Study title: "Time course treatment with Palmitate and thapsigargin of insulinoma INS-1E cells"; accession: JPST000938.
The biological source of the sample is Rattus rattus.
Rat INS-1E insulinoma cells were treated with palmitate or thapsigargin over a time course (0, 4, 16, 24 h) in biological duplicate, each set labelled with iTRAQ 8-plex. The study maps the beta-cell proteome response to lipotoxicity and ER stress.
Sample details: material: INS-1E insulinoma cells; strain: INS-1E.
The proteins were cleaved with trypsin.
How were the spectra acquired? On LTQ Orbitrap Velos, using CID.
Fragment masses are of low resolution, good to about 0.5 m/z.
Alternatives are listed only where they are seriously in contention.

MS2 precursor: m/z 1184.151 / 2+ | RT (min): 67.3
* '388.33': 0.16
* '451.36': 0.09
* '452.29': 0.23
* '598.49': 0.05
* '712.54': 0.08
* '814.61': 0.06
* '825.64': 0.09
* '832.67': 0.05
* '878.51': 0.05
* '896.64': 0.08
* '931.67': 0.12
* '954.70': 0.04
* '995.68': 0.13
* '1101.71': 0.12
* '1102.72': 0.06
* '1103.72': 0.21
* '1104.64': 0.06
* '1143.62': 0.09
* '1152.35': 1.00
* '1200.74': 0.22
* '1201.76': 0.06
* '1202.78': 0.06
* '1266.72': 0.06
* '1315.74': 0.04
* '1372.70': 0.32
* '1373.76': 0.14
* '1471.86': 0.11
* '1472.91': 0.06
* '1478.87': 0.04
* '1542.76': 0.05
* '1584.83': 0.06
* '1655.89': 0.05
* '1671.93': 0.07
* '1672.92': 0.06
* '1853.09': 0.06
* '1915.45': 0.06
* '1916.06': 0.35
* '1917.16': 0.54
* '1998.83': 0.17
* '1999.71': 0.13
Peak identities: 451.36 -> y1 +K[+304.2054]; 598.49 -> y2 +F; 712.54 -> y3 +N; 825.64 -> y4 +L; 954.70 -> y5 +E; 1101.71 -> y6 +F; 1200.74 -> y7 +V; 1315.74 -> y8 +D; 1372.70 -> y9 +G; 1471.86 -> y10 +V; 1584.83 -> y11 +L; 1671.93 -> y12 +S; 1916.06 -> y14 +PF; 452.29 -> b1 +[+304.2054]-M[+15.9949]; 896.64 -> b5; 995.68 -> b6 +V; 1266.72 -> b9 +GDV; 1542.76 -> b11 +FE; 1655.89 -> b12 +L; 1917.16 -> b14 +NF; 878.51 -> b5-H2O; 1102.72 -> y6 iso1; 1201.76 -> y7 iso1; 1373.76 -> y9 iso1; 1472.91 -> y10 iso1; 1672.92 -> y12 iso1
Best hit: [+304.2054]-M[+15.9949]PFSLVGDVFELNFK[+304.2054] (0.90)
Monoisotopic mass: 2366.2806 Da | Share of listed intensity explained: 58% | Bond coverage: 13 of 14 | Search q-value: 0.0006 | Observed mass: 2366.287 Da